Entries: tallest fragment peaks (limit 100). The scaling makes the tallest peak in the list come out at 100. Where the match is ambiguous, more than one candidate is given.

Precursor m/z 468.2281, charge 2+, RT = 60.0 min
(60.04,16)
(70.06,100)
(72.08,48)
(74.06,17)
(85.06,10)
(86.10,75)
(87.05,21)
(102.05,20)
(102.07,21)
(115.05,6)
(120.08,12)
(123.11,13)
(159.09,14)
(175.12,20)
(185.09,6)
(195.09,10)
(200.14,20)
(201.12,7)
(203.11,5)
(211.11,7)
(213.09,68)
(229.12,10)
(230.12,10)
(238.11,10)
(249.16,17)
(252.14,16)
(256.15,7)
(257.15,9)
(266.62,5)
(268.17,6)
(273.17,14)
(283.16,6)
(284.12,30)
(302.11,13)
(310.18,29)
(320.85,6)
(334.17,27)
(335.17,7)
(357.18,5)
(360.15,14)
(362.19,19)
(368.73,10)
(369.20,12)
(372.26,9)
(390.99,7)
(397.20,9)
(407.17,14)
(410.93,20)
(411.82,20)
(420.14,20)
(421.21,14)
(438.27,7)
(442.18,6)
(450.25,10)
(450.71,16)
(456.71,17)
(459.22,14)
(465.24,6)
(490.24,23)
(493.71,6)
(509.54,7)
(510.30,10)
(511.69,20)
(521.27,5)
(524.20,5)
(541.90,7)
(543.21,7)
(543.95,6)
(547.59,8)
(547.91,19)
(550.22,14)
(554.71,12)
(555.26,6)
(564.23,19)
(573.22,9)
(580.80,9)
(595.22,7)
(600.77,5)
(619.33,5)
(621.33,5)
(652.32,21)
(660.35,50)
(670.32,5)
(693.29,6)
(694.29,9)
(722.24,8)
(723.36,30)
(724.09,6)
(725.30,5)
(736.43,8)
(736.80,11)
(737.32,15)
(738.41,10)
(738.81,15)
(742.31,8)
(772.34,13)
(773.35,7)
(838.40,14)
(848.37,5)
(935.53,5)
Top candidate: PDAPWHGR (confidence 0.95)
Elemental formula: C42H58N14O11 | Monoisotopic mass: 934.4409 Da | Error: +0.7 ppm | Backbone bonds with an ion: 6 of 7 | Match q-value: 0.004 | Observed mass: 934.442 Da | Cleavage: one end was not made by the enzyme
Peak labels:
70.06: imm. P
159.09: imm. W
175.12: y1
185.09: a2
213.09: b2
284.12: b3
362.19: y6++
369.20: y3
459.22: precursor-H2O++
555.26: y4
652.32: y5
723.36: y6
838.40: y7

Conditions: The sample material stems from Haloferax mediterranei ATCC 33500. Sample details: strain: R-4 (ATCC 33500); material: membrane fraction (detergent micelles); genotype: wild type; treatment: anaerobic with 50 mM nitrate (denitrifying); time: 6 days anaerobic incubation; medium: 20% salt water with 0.5% yeast extract; extract: Triton X-100 solubilised membrane proteins; method: reversed-phase peptide LC, positive ESI QTOF, Auto MS/MS. Enzyme: trypsin. Peptide fragmentation: CID.